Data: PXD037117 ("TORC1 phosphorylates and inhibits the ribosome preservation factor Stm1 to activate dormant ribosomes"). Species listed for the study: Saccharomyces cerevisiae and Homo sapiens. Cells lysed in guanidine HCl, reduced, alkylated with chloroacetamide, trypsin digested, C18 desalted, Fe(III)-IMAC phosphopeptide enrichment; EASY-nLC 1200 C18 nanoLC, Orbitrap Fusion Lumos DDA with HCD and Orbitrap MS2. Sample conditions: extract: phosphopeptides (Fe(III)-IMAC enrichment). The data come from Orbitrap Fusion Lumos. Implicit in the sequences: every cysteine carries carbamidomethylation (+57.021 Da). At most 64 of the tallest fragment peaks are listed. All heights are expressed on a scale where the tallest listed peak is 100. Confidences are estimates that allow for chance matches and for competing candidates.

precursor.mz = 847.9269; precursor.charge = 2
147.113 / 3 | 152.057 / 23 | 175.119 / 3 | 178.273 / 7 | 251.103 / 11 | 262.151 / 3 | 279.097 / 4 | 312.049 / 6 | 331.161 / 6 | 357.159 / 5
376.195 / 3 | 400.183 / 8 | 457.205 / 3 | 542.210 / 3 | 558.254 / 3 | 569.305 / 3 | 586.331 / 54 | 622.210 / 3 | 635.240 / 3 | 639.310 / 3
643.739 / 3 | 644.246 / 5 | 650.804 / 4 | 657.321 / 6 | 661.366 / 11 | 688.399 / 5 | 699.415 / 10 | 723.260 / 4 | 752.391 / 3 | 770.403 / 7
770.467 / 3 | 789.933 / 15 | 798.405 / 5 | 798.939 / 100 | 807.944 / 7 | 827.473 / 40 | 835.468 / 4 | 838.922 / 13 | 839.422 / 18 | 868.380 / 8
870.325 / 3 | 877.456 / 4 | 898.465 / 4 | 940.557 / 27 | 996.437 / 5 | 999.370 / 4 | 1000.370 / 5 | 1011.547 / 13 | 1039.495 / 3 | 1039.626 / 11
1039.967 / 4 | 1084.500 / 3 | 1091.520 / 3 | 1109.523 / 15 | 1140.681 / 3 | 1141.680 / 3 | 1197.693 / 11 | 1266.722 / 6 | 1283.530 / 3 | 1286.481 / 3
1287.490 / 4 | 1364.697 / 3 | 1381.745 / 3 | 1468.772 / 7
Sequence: KSDS(+79.97)GTVLGAIPLNSR
Est. probability: 0.98
Modified residues: phosphorylation on S4; Formula: C68H120N21O27P
Explained peaks:
mz,ion
175.119,y1
262.151,y2
376.195,y3
586.331,y5
699.415,y6
827.473,y8
940.557,y9
1039.626,y10
1140.681,y11
1197.693,y12
1364.697,y13
331.161,b3
868.380,b8
996.437,b10
1109.523,b11
569.305,y5-NH3
1266.722,y13-H3PO4
1381.745,y14-H3PO4
1468.772,y15-H3PO4
400.183,b4-H3PO4
457.205,b5-H3PO4
558.254,b6-H3PO4
657.321,b7-H3PO4
770.403,b8-H3PO4
898.465,b10-H3PO4
1011.547,b11-H3PO4
1091.520,b11-H2O
798.939,prec-H3PO4^2
838.922,prec-H2O^2
839.422,prec-NH3^2
1141.680,y11+i